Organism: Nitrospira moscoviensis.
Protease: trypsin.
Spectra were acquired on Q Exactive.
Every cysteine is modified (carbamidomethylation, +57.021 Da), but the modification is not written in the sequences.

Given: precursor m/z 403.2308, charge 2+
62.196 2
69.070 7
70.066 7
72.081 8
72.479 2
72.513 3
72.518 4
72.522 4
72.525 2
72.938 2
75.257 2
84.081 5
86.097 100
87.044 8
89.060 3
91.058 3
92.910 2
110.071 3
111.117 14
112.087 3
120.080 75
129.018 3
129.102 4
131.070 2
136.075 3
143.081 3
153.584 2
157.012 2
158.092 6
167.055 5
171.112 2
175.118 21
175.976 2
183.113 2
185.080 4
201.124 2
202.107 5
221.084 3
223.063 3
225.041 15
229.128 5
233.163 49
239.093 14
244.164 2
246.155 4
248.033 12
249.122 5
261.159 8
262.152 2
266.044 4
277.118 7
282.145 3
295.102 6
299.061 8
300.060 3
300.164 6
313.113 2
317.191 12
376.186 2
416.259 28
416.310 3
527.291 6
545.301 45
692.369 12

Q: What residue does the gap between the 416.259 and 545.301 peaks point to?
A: They sit 129.042 apart, and that matches glutamate (E) (residue mass 129.043).

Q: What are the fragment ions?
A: y1 at 175.118, y2 at 246.155, y3 at 317.191, y4 at 416.259, y5 at 545.301, y6 at 692.369, b2 at 261.159, y1-NH3 at 158.092, y2-NH3 at 229.128, y3-NH3 at 300.164, y5-H2O at 527.291, a2 at 233.163, int(AA) at 143.081, int(VA) at 171.112, int(FE-CO) at 249.122, int(FE) at 277.118, int(FEV) at 376.186, imm V at 72.081, imm L/I at 86.097, imm R-NH3 at 112.087, imm F at 120.080

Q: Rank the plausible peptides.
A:
1. LFEVAAR (confidence 0.99)

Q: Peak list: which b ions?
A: b2.

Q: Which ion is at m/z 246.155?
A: m/z 246.155 is identified as y2, representing the last 2 residues (AR), charge 1+.

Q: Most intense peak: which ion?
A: m/z 86.097 is imm L/I: the immonium ion of leucine or isoleucine.